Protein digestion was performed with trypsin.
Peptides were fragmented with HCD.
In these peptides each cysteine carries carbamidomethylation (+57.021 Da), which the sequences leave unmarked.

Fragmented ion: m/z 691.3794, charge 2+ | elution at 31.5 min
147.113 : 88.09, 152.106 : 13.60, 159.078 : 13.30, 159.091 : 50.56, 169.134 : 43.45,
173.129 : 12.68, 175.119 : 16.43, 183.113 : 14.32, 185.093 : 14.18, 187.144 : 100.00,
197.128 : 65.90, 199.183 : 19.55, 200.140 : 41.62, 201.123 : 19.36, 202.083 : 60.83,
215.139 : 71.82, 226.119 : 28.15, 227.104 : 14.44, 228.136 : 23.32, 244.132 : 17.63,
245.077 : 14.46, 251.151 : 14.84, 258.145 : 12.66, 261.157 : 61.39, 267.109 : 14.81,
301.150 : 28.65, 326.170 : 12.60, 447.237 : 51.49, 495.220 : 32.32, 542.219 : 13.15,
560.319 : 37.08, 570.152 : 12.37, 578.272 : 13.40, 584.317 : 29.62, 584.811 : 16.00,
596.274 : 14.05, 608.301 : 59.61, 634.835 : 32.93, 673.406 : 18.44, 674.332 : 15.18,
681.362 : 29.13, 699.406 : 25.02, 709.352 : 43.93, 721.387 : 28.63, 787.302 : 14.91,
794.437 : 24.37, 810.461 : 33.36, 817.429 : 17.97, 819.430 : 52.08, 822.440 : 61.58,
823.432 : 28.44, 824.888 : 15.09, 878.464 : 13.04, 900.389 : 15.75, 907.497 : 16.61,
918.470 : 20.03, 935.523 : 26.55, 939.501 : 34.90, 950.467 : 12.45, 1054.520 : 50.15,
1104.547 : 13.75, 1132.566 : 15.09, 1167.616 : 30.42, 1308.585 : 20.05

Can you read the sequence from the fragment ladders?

The precursor at m/z 691.3794, charge 2+, has a neutral mass of 1380.744 Da.

The y ladder begins at 19.018 (water plus a proton) and is read from the C-terminus:
y1 147.113: +128.095 = K
y2 261.157: +114.044 = N
y3 447.237: +186.080 = W
y4 560.319: +113.082 = L/I
y5 673.406: +113.087 = L/I
y6 810.461: +137.055 = H
y7 939.501: +129.040 = E
y8 1054.520: +115.019 = D
y9 1167.616: +113.096 = L/I
Delta mass, final y ion to intact peptide (MH+): 214.14 = a gap, perhaps L/I + T

b-ion ladder, read starting at the N-terminus, from a single proton (1.007):
b2 215.139: +214.132 = a gap, perhaps L/I + T
b 709.352: +494.213 = a gap, not read here
b 822.440: +113.088 = L/I
b 935.523: +113.083 = L/I
MH+ minus water minus the last b ion: 428.22 = a gap, not read here

Combined: {214.132}LDEHLLWNK. These steps give only the mass of each gap. Each L may be isoleucine.

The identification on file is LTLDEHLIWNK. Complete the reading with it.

214.132 Da is LT, whose residues add up to 214.132.
Total: 1380.740 Da calculated, 1380.744 Da from the precursor.

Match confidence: secure
Explained peaks: 147.113: y1, 159.091: immonium W, 187.144: a2, 197.128: b2-H2O, 215.139: b2, 244.132: y2-NH3, 245.077: int. DE, 251.151: int. HL, 261.157: y2, 267.109: int. EH, 447.237: y3, 495.220: int. LDEH, 560.319: y4, 584.317: y9++, 634.835: y10++, 673.406: y5, 681.362: a6, 709.352: b6, 794.437: a7, 810.461: y6, 822.440: b7, 935.523: b8, 939.501: y7, 1054.520: y8, 1167.616: y9